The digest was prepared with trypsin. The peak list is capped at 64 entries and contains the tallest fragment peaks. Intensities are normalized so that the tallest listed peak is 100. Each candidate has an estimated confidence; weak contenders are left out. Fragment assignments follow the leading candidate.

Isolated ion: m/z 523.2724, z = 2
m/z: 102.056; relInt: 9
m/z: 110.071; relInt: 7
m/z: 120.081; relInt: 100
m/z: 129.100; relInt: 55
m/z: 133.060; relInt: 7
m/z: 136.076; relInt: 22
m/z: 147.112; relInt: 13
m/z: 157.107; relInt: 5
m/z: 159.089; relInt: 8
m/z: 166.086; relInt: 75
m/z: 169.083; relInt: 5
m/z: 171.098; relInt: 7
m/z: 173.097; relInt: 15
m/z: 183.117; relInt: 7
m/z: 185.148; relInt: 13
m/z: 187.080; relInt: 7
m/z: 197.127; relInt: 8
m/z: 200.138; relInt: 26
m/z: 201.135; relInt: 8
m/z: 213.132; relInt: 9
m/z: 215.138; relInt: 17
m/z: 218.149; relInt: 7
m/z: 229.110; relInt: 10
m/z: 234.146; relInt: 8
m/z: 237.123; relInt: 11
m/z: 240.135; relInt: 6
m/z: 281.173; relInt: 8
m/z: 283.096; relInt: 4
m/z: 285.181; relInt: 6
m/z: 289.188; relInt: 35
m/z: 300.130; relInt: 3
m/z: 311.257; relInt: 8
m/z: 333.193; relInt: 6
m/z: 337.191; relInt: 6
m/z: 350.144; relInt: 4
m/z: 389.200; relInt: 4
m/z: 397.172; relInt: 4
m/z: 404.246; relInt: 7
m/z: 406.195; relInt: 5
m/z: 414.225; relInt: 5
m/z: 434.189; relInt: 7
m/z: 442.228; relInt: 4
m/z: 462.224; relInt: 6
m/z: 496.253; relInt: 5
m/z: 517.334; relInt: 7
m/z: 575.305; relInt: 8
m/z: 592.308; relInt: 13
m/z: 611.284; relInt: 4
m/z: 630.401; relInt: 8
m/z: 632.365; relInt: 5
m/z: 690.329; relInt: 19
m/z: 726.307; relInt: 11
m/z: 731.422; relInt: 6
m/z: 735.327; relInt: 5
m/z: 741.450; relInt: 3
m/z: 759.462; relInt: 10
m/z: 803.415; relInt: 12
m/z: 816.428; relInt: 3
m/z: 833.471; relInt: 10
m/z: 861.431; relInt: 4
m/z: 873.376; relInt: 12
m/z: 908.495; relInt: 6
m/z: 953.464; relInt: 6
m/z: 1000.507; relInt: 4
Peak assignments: 147.112: y1, 218.149: y2, 462.224: y4, 575.305: y5, 690.329: y6, 803.415: y7, 129.100: y1-H2O, 200.138: y2-H2O, 102.056: a1, 215.138: a2
Top candidate: ELLDLDEAK
Confidence in the match: high, 90%
Modified residues: none; Chemical formula: C45H76N10O18; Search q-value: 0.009; Stretches of unproven order: E1-L2, D6-E7